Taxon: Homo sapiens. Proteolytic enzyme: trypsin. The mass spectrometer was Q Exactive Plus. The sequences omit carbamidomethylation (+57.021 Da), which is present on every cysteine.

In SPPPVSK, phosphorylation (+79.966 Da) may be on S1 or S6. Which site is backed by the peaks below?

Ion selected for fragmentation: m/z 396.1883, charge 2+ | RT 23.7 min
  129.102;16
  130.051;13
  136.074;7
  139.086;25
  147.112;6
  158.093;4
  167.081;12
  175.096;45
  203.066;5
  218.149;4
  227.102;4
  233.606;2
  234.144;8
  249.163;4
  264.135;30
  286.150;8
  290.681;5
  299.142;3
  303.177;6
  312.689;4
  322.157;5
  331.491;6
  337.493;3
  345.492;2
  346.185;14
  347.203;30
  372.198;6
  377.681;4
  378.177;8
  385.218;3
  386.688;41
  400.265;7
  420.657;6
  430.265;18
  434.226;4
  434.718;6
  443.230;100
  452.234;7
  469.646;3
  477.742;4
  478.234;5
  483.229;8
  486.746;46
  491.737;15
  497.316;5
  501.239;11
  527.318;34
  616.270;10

Localized to S1: S(ph)PPPVSK. The ion evidence from y2 at 234.144, y4 at 430.265 and y5 at 527.318 matches a modified S1 and not a modification on S6.

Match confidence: 0.99
Peaks accounted for: 129.102 = y1-18, 147.112 = y1, 167.081 = b2-98, 234.144 = y2, 264.135 = b3-98, 312.689 = y6^2, 347.203 = precursor-98^2, 430.265 = y4, 527.318 = y5